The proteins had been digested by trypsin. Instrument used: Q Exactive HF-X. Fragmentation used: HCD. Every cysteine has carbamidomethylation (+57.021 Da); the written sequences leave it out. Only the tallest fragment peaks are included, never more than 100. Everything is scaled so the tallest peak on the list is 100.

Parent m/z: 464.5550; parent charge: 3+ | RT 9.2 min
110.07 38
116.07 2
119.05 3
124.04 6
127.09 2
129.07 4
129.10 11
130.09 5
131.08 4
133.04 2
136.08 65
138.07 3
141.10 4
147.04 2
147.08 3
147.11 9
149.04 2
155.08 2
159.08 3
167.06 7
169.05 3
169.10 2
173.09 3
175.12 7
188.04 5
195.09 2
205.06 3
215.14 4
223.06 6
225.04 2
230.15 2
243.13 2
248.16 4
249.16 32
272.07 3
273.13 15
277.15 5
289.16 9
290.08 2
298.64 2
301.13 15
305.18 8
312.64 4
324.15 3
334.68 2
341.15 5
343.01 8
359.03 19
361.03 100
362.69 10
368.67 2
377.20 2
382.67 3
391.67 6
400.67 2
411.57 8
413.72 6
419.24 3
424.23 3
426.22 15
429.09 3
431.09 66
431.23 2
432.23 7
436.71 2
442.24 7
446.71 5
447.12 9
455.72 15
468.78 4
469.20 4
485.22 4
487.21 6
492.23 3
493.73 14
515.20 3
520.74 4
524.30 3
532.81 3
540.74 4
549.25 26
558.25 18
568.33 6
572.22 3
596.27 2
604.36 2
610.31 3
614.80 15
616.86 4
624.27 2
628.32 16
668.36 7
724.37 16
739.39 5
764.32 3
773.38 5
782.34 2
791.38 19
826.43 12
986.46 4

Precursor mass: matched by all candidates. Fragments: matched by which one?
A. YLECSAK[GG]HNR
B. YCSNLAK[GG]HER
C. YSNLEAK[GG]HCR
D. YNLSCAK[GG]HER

Option A: YLECSAK[GG]HNR.

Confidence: near certain, 99%
Peak assignments: {"Imm-H": 110.07, "Imm-C(cam)": 133.04, "Imm-Y": 136.08, "y(1)": 175.12, "a(2)": 249.16, "b(2)": 277.15, "y(2)": 289.16, "y(4)²⁺": 334.68, "y(6)²⁺": 413.72, "y(3)": 426.22, "y(7)-NH3²⁺": 485.22, "y(7)²⁺": 493.73, "y(8)-H2O²⁺": 549.25, "y(8)²⁺": 558.25, "y(9)²⁺": 614.80, "y(4)": 668.36, "y(5)": 739.39, "y(6)": 826.43, "y(7)": 986.46}
Probably mixed in: HYWHGTK [z=2] - y(1) 147.11, y(2) 248.16, b(2) 301.13, y(3) 305.18, y(4) 442.24, b(3) 487.21, b(4) 624.27, y(5) 628.32, b(6) 782.34, y(6) 791.38